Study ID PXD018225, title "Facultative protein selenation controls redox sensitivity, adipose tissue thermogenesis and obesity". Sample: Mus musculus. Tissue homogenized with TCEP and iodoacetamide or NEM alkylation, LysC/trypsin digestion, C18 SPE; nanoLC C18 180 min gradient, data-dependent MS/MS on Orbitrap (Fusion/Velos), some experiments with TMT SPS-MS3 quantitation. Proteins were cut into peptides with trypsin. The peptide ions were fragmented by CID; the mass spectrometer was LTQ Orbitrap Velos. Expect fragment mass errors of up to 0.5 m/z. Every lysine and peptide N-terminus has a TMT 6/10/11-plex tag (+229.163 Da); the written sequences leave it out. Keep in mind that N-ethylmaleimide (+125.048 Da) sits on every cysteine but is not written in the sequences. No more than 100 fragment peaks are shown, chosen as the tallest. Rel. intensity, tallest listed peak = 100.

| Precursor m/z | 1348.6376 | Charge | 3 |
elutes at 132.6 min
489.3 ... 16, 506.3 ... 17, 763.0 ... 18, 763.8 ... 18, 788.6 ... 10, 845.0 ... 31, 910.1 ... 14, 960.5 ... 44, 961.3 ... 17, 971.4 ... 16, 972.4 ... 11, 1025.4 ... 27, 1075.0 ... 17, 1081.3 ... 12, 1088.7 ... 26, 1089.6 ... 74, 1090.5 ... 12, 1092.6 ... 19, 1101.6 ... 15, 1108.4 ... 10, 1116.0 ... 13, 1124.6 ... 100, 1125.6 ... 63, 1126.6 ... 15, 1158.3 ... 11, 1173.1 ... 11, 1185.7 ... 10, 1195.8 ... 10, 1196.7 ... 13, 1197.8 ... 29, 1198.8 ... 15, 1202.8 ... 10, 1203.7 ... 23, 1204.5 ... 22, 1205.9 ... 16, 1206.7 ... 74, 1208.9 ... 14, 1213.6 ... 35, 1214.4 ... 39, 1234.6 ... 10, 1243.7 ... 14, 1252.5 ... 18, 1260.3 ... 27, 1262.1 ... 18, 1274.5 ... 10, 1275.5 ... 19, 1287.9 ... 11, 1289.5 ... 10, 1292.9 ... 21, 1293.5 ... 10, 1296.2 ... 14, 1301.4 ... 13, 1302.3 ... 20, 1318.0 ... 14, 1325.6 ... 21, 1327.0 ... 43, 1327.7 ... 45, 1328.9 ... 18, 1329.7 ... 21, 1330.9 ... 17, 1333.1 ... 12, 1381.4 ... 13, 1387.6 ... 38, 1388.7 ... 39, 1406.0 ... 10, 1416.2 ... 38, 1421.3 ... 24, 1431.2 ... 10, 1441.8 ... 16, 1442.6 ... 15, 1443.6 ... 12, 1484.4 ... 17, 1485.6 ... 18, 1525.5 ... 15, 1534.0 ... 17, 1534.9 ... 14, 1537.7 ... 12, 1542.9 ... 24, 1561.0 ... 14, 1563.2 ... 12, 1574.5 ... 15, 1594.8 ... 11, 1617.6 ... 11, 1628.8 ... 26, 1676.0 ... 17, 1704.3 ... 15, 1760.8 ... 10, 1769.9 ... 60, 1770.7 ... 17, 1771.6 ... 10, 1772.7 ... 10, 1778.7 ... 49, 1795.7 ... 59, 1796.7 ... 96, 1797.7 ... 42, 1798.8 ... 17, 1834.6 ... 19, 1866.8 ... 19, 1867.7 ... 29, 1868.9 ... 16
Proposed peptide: GSDWLGDQDAIHYMTEQ[Deamidated]APASVVELENYGMPFSR
Conf.: 0.45
Other candidates: GSDWLGDQ[Deamidated]DAIHYMTEQAPASVVELENYGMPFSR - 0.25; anything else - 0.30
Same sequence; the site is what is uncertain.
Peak assignments (first sequence): b3 (489.3), y4 (506.3), b12^2+ (763.0), b14^2+ (910.1), b7 or b15^2+ (960.5), y8 (971.4), y8 isotope (972.4), b8 (1088.7), b17^2+ (1089.6), b9 (1203.7), b9 isotope (1204.5), y10 (1213.6), b21-H2O^2+ (1243.7), b21^2+ (1252.5), b10 (1274.5), b22^2+ (1302.3), y11-NH3 (1325.6), b11 (1387.6), b11 isotope (1388.7), b24^2+ (1416.2), y25^2+ (1421.3), y12 (1441.8), b26^2+ (1537.7), y27^2+ (1542.9), y29^2+ (1628.8), b28^2+ (1676.0), b29^2+ (1704.3), b30^2+ (1769.9), y31^2+ (1778.7), y16 (1795.7), y17 (1866.8)